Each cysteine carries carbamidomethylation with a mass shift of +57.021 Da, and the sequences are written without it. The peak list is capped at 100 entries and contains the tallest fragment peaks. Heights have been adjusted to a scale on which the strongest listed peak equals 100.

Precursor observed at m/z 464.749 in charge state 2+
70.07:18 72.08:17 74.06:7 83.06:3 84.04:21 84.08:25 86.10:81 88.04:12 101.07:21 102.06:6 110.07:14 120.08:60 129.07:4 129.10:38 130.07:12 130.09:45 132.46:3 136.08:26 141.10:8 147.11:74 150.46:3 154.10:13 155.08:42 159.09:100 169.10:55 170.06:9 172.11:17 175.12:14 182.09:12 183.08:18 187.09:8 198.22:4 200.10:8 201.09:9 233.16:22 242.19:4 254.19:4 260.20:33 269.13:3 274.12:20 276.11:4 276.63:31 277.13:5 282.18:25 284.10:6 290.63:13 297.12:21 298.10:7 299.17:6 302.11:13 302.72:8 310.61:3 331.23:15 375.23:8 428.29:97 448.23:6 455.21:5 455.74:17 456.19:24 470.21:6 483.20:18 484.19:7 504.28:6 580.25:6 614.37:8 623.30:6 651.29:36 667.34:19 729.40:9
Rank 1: QADWPAIK [0.98]
Calculated monoisotopic mass: 927.4814 Da
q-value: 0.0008
Observed mass: 927.483 Da
Residues the ladder does not order: Q1-A2
Fragment matches:
- imm. P, 70.07
- imm. Q-17, 84.04
- imm. K-17, 84.08
- imm. L/I, 86.10
- imm. D, 88.04
- a1, 101.07
- y1-18, 129.10
- y1-17, 130.09
- PA-28 internal, 141.10
- y1, 147.11
- imm. W, 159.09
- PA internal, 169.10
- a2, 172.11
- b2-18, 182.09
- b2-17, 183.08
- b2, 200.10
- y2-18, 242.19
- y2, 260.20
- DW-28 internal, 274.12
- PAI internal, 282.18
- b3-18, 297.12
- b3-17, 298.10
- y5-17(2+), 299.17
- DW internal, 302.11
- y3, 331.23
- y4, 428.29
- precursor-18(2+), 455.74
- b4-18, 483.20
- b4-17, 484.19
- b5-18, 580.25
- y5, 614.37
- b6-18, 651.29
- y6, 729.40

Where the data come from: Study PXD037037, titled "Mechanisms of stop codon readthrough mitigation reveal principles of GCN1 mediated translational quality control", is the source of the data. Species in the dataset: Caenorhabditis elegans and Homo sapiens. Proteins were proteolysed with trypsin. Instrument: Q Exactive HF (fragmentation by HCD).